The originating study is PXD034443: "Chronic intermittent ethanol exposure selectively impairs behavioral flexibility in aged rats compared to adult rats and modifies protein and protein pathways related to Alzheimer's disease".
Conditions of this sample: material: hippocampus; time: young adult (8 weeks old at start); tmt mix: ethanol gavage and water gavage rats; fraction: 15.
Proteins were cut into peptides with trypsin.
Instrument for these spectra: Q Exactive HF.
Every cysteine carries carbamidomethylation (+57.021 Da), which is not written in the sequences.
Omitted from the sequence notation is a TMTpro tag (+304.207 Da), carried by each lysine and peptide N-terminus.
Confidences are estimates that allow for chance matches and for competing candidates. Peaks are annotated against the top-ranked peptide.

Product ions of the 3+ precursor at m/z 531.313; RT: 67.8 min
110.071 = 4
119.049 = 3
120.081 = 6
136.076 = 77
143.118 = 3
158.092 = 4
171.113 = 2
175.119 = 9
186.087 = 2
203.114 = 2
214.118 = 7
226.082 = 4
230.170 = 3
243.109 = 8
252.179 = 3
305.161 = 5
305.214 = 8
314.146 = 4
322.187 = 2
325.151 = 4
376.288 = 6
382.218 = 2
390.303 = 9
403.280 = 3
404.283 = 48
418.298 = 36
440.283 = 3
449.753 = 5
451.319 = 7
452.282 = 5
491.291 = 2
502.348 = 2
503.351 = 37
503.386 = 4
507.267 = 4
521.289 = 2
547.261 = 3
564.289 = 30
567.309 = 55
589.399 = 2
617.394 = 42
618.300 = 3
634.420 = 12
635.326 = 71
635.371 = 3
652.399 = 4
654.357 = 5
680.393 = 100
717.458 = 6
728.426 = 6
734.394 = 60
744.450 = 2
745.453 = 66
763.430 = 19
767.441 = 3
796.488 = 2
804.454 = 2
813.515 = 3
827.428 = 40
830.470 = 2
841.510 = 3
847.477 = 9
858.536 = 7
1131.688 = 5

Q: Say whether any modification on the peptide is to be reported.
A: Negative.

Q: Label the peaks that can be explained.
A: [(175.12, "y1 +R"), (322.19, "y2 +F"), (507.27, "y4 +GQ"), (564.29, "y5 +G"), (635.33, "y6 +A"), (734.39, "y7 +V"), (847.48, "y8 +L"), (404.28, "b1 +V"), (503.35, "b2 +V"), (617.39, "b3 +N"), (745.45, "b4 +Q"), (858.54, "b5 +L"), (158.09, "y1-NH3"), (305.16, "y2-NH3"), (547.26, "y5-NH3"), (618.30, "y6-NH3"), (728.43, "b4-NH3"), (841.51, "b5-NH3"), (376.29, "a1"), (589.40, "a3"), (717.46, "a4"), (143.12, "internal-VA-CO"), (171.11, "internal-VA"), (186.09, "internal-GQ"), (214.12, "internal-VN"), (243.11, "internal-NQ"), (314.15, "internal-AGGQ"), (120.08, "imm. F"), (305.21, "cleaved tag")]

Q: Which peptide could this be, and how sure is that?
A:
* VVNQLVAGGQFR (confidence 99%)